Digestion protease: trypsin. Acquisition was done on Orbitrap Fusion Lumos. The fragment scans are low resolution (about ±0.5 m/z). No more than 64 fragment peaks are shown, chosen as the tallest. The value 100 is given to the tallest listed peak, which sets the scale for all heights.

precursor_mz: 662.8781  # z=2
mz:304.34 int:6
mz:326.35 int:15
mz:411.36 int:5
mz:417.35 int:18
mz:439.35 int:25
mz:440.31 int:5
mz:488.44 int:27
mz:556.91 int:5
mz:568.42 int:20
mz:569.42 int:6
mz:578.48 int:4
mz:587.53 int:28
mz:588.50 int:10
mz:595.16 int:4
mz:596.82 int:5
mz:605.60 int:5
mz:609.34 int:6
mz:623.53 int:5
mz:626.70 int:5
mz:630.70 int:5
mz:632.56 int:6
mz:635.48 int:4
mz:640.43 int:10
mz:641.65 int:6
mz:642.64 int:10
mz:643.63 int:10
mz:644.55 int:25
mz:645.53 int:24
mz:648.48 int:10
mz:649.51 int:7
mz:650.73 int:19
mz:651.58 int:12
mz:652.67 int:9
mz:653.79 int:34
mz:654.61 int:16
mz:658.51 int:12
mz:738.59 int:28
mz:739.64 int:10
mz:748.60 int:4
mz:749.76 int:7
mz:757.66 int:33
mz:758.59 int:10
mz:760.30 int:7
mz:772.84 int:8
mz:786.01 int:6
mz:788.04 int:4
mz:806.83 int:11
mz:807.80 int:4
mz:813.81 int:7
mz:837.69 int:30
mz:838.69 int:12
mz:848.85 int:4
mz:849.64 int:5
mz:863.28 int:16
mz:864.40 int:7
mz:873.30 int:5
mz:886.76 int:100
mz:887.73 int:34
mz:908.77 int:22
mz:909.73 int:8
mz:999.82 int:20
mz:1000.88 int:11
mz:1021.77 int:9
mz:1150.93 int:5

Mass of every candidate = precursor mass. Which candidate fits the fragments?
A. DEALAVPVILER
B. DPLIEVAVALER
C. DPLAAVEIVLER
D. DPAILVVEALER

B
Matched b and y ions by option: 6 for A, 18 for B, 10 for C and 10 for D.

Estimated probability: 0.99
Assigned peaks: 304.34 = y2; 326.35 = b3; 411.36 = a4; 417.35 = y3; 439.35 = b4; 440.31 = b4 13C; 488.44 = y4; 556.91 = y10++; 568.42 = b5; 587.53 = y5; 588.50 = y5 13C; 605.60 = y11++; 653.79 = p-H2O++; 658.51 = y6; 738.59 = b7; 757.66 = y7; 758.59 = y7 13C; 837.69 = b8; 838.69 = b8 13C; 886.76 = y8; 887.73 = y8 13C; 908.77 = b9; 909.73 = b9 13C; 999.82 = y9; 1000.88 = y9 13C; 1021.77 = b10; 1150.93 = b11